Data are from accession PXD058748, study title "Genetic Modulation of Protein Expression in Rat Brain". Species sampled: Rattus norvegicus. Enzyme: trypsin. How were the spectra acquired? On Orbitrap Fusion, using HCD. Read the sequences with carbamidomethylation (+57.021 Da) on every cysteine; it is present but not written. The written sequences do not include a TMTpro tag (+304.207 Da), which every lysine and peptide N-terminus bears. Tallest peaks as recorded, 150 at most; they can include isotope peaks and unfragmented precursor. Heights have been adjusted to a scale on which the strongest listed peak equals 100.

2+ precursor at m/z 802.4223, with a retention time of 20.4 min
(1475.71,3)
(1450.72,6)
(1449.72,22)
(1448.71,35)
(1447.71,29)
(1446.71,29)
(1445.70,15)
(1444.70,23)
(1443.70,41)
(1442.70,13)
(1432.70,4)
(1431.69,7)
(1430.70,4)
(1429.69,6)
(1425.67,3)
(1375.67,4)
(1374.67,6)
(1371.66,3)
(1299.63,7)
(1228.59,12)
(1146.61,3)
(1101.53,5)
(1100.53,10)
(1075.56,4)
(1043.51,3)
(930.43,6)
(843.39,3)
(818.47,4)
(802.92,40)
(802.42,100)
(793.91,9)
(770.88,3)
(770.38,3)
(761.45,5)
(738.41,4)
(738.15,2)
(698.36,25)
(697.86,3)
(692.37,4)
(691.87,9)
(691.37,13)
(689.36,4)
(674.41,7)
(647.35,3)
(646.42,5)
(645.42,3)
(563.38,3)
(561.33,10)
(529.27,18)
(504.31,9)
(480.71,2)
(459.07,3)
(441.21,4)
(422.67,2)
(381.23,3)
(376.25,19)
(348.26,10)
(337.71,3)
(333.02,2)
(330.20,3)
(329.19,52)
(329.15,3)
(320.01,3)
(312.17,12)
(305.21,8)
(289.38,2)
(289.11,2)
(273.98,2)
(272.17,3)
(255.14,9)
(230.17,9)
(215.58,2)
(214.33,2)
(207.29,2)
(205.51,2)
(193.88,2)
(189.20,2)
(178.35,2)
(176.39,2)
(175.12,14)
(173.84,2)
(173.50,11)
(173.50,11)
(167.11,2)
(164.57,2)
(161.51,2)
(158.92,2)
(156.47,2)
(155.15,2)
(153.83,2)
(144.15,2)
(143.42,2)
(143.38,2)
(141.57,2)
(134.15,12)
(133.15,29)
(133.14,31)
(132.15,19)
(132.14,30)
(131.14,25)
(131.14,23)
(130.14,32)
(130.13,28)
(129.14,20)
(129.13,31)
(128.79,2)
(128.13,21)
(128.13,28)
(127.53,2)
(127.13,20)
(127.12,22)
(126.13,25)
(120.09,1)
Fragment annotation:
y1 +R 175.12
y2 +P 272.17
y3 +G 329.19
y5 +AE 529.27
y8 +GQE 843.39
y9 +S 930.43
y10 +L 1043.51
y11 +G 1100.53
y12 +Q 1228.59
b1 +A 376.25
b2 +Q 504.31
b3 +G 561.33
b4 +L 674.41
b5 +S 761.45
b6 +G 818.47
b8 +QE 1075.56
b9 +A 1146.61
y2-NH3 255.14
y3-NH3 312.17
y4-NH3 441.21
a1 348.26
a4 646.42
prec-NH3 2+ 793.91
prec 2+ 802.42
internal-QEA 329.15
tag ion 305.21
reporter ion 126.13
reporter ion 127.12
reporter ion 127.13
reporter ion 128.13
reporter ion 128.13
reporter ion 129.13
reporter ion 129.14
reporter ion 130.13
reporter ion 130.14
reporter ion 131.14
reporter ion 131.14
reporter ion 132.14
reporter ion 132.15
reporter ion 133.14
reporter ion 133.15
reporter ion 134.15
y3 iso1 330.20
prec 2+ iso1 802.92
y11 iso1 1101.53
Assignment: AQGLSGQEAEGPR, 0.99
Modifications: only the fixed ones
Chemical formula: C60[13C]7H111N19[15N]2O24
Error: +0.9 ppm
Share of listed intensity explained: 64%
Bonds covered: 11 of 12
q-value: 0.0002
Protein match: Protein bassoon (Bsn, O88778)
Position in protein: 111-123